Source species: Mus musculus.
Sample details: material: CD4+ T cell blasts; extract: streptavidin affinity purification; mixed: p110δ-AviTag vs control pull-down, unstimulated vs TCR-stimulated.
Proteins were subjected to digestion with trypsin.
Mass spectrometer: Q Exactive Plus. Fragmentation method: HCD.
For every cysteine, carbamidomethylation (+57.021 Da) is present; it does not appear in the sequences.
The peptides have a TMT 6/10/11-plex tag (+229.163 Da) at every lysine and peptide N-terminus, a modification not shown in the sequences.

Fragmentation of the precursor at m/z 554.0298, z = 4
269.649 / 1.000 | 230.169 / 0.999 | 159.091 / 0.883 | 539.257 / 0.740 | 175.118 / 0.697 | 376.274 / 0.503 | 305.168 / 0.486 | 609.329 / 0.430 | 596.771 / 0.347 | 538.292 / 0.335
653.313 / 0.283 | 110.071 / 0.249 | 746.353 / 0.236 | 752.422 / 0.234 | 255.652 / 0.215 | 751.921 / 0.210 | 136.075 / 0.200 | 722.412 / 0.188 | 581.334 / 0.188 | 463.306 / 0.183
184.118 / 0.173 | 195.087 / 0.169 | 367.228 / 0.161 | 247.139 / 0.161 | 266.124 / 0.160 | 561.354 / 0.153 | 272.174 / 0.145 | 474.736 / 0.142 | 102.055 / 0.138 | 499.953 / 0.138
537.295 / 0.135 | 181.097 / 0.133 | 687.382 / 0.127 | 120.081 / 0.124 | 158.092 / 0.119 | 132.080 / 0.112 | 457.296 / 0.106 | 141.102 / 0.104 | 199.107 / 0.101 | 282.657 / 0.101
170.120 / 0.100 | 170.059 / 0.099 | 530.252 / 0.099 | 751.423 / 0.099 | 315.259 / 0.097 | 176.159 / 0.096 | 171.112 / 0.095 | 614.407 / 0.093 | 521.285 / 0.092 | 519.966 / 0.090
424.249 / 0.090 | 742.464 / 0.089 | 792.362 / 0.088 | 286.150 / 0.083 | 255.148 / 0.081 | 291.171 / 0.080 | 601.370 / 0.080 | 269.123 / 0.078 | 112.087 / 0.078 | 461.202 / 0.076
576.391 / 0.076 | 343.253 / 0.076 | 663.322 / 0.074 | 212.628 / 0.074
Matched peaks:
269.649: b3++
230.169: cleaved tag
159.091: immonium W
539.257: y8++
175.118: y1
305.168: b4++
609.329: b4
596.771: y9++
538.292: b3
653.313: y10++
110.071: immonium H
746.353: y11++
722.412: b5
581.334: a4
184.118: b1++
367.228: b1
474.736: y7++
102.055: immonium E
158.092: y1-NH3
530.252: y8-H2O++
424.249: b2
792.362: y6
286.150: y2-NH3
112.087: immonium R-NH3
663.322: y5
212.628: b2++
ID: HGNALWLN[Deamidated]ERECSIQR [99%]
Molecular formula: C91[13C]4H150N29[15N]O29S
Theoretical neutral mass: 2212.1010 Da
Precursor mass error: -4.9 ppm
Share of listed intensity explained: 63%
Cleavages seen: 12 of 15
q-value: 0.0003
Protein match: Propionyl-CoA carboxylase alpha chain, mitochondrial (Pcca, Q91ZA3)
Residues whose order the peaks leave open: C12-Q15